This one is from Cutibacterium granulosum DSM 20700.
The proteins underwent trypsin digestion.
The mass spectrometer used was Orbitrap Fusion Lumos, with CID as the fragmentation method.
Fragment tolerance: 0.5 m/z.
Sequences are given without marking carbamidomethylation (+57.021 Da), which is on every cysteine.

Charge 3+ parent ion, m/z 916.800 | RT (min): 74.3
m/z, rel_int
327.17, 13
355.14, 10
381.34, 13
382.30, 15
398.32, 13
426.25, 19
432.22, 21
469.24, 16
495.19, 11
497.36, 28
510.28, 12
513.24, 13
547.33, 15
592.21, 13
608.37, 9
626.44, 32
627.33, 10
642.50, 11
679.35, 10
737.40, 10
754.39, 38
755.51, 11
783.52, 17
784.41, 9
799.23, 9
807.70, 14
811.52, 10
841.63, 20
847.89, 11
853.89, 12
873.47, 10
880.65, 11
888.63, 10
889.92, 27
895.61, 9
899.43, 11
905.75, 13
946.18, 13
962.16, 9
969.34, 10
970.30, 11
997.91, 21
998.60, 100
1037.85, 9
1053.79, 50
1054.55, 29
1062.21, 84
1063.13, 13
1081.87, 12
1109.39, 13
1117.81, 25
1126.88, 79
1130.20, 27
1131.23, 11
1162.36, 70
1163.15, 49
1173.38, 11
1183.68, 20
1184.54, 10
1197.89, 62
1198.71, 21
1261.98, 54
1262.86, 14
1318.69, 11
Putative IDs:
1. ILGAAAEQGQDLDALVSLAEHVN(+0.98)EAGR - highly likely
PTMs: deamidation on N23
Formula: C116H190N34O43
Intensity explained: 45%
Explained peaks:
398.32: a5
426.25: b5
432.22: y4
497.36: b6
547.33: y5
608.37: b7-H2O
626.44: b7
627.33: b7 M+1
737.40: b8-NH3
754.39: b8
755.51: b8 M+1
811.52: b9
847.89: y16++
905.75: y17++
1062.21: y20++
1126.88: y21++
1162.36: y22++
1183.68: y11
1184.54: y11 M+1
1197.89: y23++
1261.98: y25++